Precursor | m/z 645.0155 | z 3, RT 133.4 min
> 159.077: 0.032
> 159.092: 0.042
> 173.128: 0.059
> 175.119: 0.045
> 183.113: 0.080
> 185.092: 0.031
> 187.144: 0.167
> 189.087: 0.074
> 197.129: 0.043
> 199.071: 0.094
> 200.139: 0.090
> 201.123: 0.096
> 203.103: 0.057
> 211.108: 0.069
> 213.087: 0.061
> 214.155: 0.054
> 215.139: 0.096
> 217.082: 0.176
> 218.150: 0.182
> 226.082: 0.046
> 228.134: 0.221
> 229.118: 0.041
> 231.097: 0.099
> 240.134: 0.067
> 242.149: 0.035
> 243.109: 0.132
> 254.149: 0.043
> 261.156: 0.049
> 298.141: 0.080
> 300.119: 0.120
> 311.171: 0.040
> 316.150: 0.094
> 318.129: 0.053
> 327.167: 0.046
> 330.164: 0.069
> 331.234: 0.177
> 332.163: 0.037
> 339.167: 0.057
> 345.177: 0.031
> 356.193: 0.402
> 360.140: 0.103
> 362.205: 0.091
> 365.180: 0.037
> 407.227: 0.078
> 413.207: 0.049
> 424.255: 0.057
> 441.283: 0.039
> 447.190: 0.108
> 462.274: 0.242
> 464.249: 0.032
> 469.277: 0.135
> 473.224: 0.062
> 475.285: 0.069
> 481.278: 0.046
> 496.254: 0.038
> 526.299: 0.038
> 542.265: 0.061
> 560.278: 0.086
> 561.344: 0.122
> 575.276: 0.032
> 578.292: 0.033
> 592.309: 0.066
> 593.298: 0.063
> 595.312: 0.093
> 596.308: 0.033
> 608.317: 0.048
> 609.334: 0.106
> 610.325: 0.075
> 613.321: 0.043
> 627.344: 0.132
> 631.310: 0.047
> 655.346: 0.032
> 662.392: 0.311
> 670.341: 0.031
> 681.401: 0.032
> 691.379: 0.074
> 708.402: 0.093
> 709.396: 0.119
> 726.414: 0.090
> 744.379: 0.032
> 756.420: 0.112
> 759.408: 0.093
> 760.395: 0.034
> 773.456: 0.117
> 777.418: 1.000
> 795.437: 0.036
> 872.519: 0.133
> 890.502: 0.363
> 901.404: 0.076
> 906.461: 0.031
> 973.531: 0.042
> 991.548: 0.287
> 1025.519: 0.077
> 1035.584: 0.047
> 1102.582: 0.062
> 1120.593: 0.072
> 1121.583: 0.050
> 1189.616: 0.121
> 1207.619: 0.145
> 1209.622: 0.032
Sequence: LNQIGTVSETLDTVMLAK (prob. 99%)
Monoisotopic mass: 1932.0238 Da
Protein match: Enolase (eno, O66778)
Organism: Aquifex aeolicus
Precursor neutral mass: 1932.025 Da
Explained peaks: 159.077 (internal GT), 187.144 (internal TL-CO), 189.087 (internal SE-CO), 197.129 (internal TL-H2O), 199.071 (internal SE-H2O), 200.139 (a2), 201.123 (y2-NH3), 211.108 (b2-NH3), 214.155 (internal QI-CO), 215.139 (internal TL), 217.082 (internal SE), 218.150 (y2), 228.134 (b2), 229.118 (internal LD), 242.149 (internal QI), 243.109 (internal NQ), 298.141 (internal VSE-H2O), 300.119 (internal SET-H2O), 316.150 (internal VSE), 318.129 (internal SET), 330.164 (internal TLD), 331.234 (y3), 332.163 (internal TVM), 339.167 (b3-NH3), 345.177 (internal GTVS), 356.193 (b3), 441.283 (a4), 447.190 (internal DTVM), 462.274 (y4), 469.277 (b4), 526.299 (b5), 561.344 (y5), 595.312 (y11-H2O²⁺), 609.334 (b6-H2O), 610.325 (b6-NH3), 627.344 (b6), 662.392 (y6), 708.402 (b7-H2O), 726.414 (b7), 759.408 (y7-H2O), 760.395 (y7-NH3), 777.418 (y7), 795.437 (b8-H2O), 890.502 (y8), 973.531 (y9-H2O), 991.548 (y9), 1025.519 (b10-H2O), 1102.582 (y10-H2O), 1120.593 (y10), 1189.616 (y11-H2O), 1207.619 (y11)
Probably mixed in: TEEIWNQYVQGIITNK, charge 3, m/z 646.00; its peaks: 231.097 (b2), 261.156 (y2), 360.140 (b3), 362.205 (y3), 473.224 (b4), 475.285 (y4), 773.456 (y7), 872.519 (y8), 901.404 (b7), 1035.584 (y9)

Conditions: Sample species: Aquifex aeolicus. Recorded for this sample: strain: VF5; material: cells; medium: SME mineral medium with H2/CO2 and thiosulfate; time: late exponential phase; extract: soluble fraction. Enzyme used for proteolysis: trypsin. Spectra were acquired by HCD fragmentation; the instrument was Q Exactive.